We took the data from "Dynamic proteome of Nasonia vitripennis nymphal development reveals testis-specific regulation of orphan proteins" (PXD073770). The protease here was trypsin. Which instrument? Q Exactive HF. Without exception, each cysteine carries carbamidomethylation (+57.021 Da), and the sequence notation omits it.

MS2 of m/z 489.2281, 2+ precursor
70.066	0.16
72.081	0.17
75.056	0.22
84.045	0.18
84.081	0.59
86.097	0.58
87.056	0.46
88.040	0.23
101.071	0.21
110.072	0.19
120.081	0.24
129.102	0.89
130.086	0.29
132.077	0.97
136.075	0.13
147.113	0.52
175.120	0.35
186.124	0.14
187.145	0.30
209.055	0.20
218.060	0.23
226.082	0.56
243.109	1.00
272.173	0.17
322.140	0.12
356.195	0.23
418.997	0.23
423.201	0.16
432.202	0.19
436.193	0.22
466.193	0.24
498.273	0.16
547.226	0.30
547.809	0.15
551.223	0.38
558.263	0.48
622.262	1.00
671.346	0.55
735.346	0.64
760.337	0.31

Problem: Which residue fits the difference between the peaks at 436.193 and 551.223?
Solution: The step is 115.030; aspartate (D) has residue mass 115.027 and matches it.

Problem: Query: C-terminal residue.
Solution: It is arginine (R).

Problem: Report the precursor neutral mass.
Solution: 976.442 Da, the result of (m/z minus 1.00728) times 2.

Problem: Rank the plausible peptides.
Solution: NQLADM[+15.9949]NR [99%]

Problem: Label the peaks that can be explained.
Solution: 84.05 [imm(Q-NH3)], 86.10 [imm(L/I)], 87.06 [a1], 88.04 [imm(D)], 101.07 [imm(Q)], 175.12 [y1], 226.08 [b2-NH3], 243.11 [b2], 356.20 [b3], 423.20 [y7-H2O 2+], 432.20 [y7 2+], 436.19 [y3], 551.22 [y4], 558.26 [y5-CH4SO], 622.26 [y5], 671.35 [y6-CH4SO], 735.35 [y6]

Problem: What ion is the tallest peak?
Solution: The peak at m/z 622.262 is assigned to y5, which represents the last 5 residues (ADMNR), charge 1+.

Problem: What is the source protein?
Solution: Paramyosin (100114679, A0A7M7H8N9), residues 442 to 449.

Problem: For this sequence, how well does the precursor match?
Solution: m/z calculated: 489.2271. Resulting error: +2.1 ppm.

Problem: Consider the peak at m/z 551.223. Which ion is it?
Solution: m/z 551.223 is labelled y4, which refers to the last 4 residues (DMNR), charge 1+.